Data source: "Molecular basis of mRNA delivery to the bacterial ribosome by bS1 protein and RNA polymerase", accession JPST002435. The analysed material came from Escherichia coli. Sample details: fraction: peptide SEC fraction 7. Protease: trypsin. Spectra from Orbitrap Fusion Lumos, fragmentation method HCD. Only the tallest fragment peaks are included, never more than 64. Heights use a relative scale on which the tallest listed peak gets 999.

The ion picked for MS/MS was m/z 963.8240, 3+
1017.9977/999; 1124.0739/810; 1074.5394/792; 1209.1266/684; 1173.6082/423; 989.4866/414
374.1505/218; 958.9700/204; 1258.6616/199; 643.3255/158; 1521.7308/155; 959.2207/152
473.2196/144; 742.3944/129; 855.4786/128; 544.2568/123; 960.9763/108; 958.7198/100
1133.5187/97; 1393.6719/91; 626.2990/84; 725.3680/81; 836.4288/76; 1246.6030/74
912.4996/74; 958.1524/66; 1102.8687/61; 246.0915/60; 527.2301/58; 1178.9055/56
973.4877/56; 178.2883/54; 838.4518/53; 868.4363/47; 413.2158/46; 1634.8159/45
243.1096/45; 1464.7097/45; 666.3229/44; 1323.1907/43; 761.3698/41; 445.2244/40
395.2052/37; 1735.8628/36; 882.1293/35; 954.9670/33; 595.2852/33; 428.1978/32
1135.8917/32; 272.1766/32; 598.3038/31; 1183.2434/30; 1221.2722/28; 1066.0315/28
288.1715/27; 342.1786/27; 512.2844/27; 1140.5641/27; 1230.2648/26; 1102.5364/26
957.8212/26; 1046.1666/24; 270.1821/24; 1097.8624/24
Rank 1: MNQVAVVIGGGQTLGAFLC[+57.0215]HGLAAEGYR
ID confidence: 0.99
Mods: carbamidomethylation on C19; Elemental formula: C126H201N37O37S2; Intensity explained: 87%; Bond coverage: 21 of 27; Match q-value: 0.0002; Source protein: Sorbitol-6-phosphate 2-dehydrogenase (srlD, P05707); Stretches of unproven order: M1-N2, G11-Q12, G21-L22, A24-E25, G26-R28
Assignments:
243.11  internal NQ
246.09  b2+
270.18  internal VAV
342.18  internal NQV
374.15  b3+
395.21  y3+
413.22  internal NQVA
445.22  a4+
473.22  b4+
527.23  b5-NH3+
544.26  b5+
595.29  y5+
626.30  b6-NH3+
643.33  b6+
666.32  y6+
725.37  b7-NH3+
742.39  b7+
761.37  y14++
836.43  y8+
838.45  b8-NH3+
855.48  b8+
868.44  y16++
882.13  y26+++
912.50  b9+
957.82  parent-H2O+++
958.15  parent-NH3+++
960.98  y18++
973.49  y9+
989.49  y19++
1018.00  y20++
1066.03  y21-NH3++
1074.54  y21++
1124.07  y22++
1133.52  y10+
1173.61  y23++
1209.13  y24++
1246.60  y11+
1258.66  y25++
1393.67  y12+
1464.71  y13+
1521.73  y14+
1634.82  y15+
1735.86  y16+